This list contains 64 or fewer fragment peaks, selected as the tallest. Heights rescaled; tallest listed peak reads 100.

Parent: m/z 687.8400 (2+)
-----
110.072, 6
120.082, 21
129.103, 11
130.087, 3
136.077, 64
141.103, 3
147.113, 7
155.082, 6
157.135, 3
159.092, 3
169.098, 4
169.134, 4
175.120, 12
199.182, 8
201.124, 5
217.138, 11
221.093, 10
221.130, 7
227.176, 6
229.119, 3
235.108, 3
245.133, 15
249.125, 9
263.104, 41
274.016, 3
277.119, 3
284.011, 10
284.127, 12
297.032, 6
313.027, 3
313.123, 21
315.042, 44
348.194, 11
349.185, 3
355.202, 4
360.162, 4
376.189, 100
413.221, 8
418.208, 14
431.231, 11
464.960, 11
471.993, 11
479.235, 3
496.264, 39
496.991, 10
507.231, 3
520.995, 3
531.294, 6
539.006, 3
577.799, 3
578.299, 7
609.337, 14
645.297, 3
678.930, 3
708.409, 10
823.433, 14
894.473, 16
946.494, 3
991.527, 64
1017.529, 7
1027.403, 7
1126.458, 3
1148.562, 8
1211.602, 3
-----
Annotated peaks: Imm-F 120.08 | Imm-Y 136.08 | y1 175.12 | b2 221.09 | internal PAD 284.13 | internal LFS 348.19 | y3 349.19 | y9++ 496.26 | y10++ 577.80 | y5 609.34 | y6 708.41 | y7 823.43 | y8 894.47 | y9 991.53 | y11 1211.60
Candidates, best first: {"YGYPADVLFSSR": "99%"}
Modifications: none | Elemental formula: C64H91N15O19 | Calculated mass: 1373.6616 Da | Organism: Homo sapiens | Neutral mass: 1373.665 Da

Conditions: The sample was sourced from Homo sapiens. Fragmented using HCD.